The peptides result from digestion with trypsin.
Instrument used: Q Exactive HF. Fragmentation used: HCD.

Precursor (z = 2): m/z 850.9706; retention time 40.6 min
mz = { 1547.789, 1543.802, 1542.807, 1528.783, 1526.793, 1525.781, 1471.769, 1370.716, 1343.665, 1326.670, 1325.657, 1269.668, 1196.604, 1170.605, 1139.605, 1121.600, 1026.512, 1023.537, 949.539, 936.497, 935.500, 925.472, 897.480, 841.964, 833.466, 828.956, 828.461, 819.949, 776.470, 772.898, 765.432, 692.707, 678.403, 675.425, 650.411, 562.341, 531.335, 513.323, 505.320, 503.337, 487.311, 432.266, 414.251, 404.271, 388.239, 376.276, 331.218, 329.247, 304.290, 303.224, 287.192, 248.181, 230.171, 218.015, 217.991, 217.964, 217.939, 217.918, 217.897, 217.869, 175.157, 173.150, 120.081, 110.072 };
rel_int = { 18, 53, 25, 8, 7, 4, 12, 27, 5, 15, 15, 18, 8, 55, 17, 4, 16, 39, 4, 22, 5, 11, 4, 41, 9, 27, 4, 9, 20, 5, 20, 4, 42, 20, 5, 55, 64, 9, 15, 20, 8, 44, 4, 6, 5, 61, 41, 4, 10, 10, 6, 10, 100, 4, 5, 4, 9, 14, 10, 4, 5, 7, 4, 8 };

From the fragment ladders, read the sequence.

For the precursor at m/z 850.9706 in charge state 2+, the neutral mass is 1699.927 Da.

y fragments, read from the C-terminus, starting with one water and one proton (19.018):
y1 376.276: +357.258 = K(+229.16)
y2 505.320: +129.044 = E
y3 562.341: +57.021 = G
y4 675.425: +113.084 = L/I
y5 776.470: +101.045 = T
y6 936.497: +160.027 = C(+57.02)
y7 1023.537: +87.040 = S
y8 1170.605: +147.068 = F
y9 1269.668: +99.063 = V
y10 1370.716: +101.048 = T
From: last y ion; to: whole peptide (MH+); difference: 330.22 = T with the terminal +229.16

b series, read from the N-terminus, beginning at a proton (1.007):
b1 331.218: +330.211 = T with the terminal +229.16
b2 432.266: +101.048 = T
b3 531.335: +99.069 = V
b4 678.403: +147.068 = F
b5 765.432: +87.029 = S
b6 925.472: +160.040 = C(+57.02)
b7 1026.512: +101.040 = T
b8 1139.605: +113.093 = L/I
b10 1325.657: +186.052 = a gap, perhaps A + D, or E + G
Step from the final b ion to the whole peptide (MH+ - H2O): 357.27 = K(+229.16)

The matching sequence is [+229.1629]-TTVFSC[+57.0215]TLGEK[+229.1629], which has a calculated mass of 1699.922 Da. Caveat: nothing in these steps tells L from I.

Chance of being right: 99%
Explained peaks: 376.276 y1; 505.320 y2; 562.341 y3; 675.425 y4; 776.470 y5; 936.497 y6; 1023.537 y7; 1170.605 y8; 1269.668 y9; 1370.716 y10; 331.218 b1; 432.266 b2; 531.335 b3; 678.403 b4; 765.432 b5; 925.472 b6; 1026.512 b7; 1139.605 b8; 1196.604 b9; 1325.657 b10; 487.311 y2-H2O; 414.251 b2-H2O; 513.323 b3-H2O; 1121.600 b8-H2O; 303.224 a1; 404.271 a2; 503.337 a3; 650.411 a4; 841.964 p-H2O^2+; 120.081 F immonium; 230.171 intact tag; 1326.670 b10 iso1